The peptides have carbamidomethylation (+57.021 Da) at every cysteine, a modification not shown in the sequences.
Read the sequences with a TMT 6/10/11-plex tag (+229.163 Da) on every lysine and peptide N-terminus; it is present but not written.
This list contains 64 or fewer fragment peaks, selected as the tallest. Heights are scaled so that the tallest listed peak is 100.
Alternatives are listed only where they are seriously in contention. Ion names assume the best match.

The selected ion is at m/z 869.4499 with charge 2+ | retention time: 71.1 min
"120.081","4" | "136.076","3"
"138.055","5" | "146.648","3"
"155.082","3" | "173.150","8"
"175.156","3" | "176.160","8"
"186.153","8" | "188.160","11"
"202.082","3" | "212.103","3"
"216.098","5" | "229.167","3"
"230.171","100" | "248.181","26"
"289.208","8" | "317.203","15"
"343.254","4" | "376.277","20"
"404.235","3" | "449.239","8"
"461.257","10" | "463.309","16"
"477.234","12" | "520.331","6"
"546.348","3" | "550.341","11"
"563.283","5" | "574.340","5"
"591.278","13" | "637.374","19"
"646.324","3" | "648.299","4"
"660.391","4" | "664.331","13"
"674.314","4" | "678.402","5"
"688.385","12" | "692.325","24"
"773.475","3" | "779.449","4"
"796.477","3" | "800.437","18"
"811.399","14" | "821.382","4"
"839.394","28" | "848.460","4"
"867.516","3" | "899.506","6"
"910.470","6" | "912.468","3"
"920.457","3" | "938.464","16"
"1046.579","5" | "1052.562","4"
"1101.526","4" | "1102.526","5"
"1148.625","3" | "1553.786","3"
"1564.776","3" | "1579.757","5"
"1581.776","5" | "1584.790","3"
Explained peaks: 376.28 [y(1) +K], 463.31 [y(2) +S], 550.34 [y(3) +S], 637.37 [y(4) +S], 800.44 [y(5) +Y], 899.51 [y(6) +V], 1046.58 [y(7) +F], 317.20 [b(1) +S], 477.23 [b(2) +C], 591.28 [b(3) +N], 692.33 [b(4) +T], 839.39 [b(5) +F], 938.46 [b(6) +V], 1101.53 [b(7) +Y], 674.31 [b(4)-H2O], 821.38 [b(5)-H2O], 920.46 [b(6)-H2O], 289.21 [a(1)], 449.24 [a(2)], 563.28 [a(3)], 664.33 [a(4)], 811.40 [a(5)], 910.47 [a(6)], 216.10 [int NT], 120.08 [imm. F], 136.08 [imm. Y], 230.17 [whole tag], 1102.53 [b(7) iso1]
Peptide: SCNTFVYSSSK (0.99)
PTMs: only the fixed ones
Chemical formula: C70[13C]8H122N16[15N]2O24S
Calculated mass: 1736.8809 Da
Mass error: +2.5 ppm
Bonds covered: 10 of 10
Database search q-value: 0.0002
Measured neutral mass: 1736.885 Da
Order not fixed by the main ion series: none

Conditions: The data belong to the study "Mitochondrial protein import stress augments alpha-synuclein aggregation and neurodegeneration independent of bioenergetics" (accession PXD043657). The sample was taken from Mus musculus. Experimental condition: material: spinal cord, Triton X-100 insoluble fraction; extract: 0.5% Triton X-100 insoluble fraction. Peptides were produced with trypsin as the protease. Data were collected on Orbitrap Fusion Lumos.